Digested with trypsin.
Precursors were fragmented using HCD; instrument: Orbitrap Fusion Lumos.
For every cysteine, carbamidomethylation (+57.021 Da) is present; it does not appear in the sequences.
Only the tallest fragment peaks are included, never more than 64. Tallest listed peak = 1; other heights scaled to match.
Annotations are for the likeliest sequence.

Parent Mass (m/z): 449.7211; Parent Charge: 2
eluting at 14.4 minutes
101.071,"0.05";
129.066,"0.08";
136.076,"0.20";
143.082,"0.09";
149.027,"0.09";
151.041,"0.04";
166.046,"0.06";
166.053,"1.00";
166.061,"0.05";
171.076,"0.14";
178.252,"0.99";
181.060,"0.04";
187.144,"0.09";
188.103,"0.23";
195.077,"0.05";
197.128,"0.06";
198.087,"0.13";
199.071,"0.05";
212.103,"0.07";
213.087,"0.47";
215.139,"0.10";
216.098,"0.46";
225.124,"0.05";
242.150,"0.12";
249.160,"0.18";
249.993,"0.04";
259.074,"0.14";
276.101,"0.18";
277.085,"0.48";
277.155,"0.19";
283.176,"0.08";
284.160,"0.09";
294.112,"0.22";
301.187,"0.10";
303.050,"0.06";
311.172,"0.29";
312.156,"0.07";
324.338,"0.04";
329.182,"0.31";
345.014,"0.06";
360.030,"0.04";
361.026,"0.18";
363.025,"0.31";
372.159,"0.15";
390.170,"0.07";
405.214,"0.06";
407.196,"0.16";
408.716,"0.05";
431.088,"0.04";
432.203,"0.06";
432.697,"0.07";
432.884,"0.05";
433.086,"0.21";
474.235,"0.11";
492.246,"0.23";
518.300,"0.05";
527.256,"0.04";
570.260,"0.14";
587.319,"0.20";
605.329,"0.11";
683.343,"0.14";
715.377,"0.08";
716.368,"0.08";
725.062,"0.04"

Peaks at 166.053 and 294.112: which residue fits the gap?
The residue matching the gap of 128.059 is glutamine (Q), residue mass 128.059.

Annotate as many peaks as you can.
ion	m/z
y1 +M[+15.9949]	166.053
y2 +Q	294.112
y3 +L	407.196
y4 +Y	570.260
y5 +L	683.343
b2 +NT	216.098
b3 +L	329.182
b4 +Y	492.246
b5 +L	605.329
y2-H2O	276.101
y2-NH3	277.085
y3-NH3	390.170
b2-H2O	198.087
b2-NH3	199.071
b3-H2O	311.172
b3-NH3	312.156
b4-H2O	474.235
b5-H2O	587.319
b6-H2O	715.377
b6-NH3	716.368
a2	188.103
a3	301.187
internal TL-CO	187.144
internal TL-H2O	197.128
internal TL	215.139
internal LQ	242.150
internal LY-CO	249.160
internal LY	277.155
internal YLQ	405.214
internal LYLQ	518.300
Q immonium	101.071
Y immonium	136.076

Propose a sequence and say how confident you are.
NTLYLQM[+15.9949], 0.99

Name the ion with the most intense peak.
The peak at m/z 166.053 comes from y1, that is, the last residue (M), charge 1+.

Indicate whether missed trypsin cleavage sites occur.
No missed cleavages.

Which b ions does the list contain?
b2, b3, b4 and b5.

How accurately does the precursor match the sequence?
That is an error of +1.2 ppm, since the calculated m/z is 449.7206.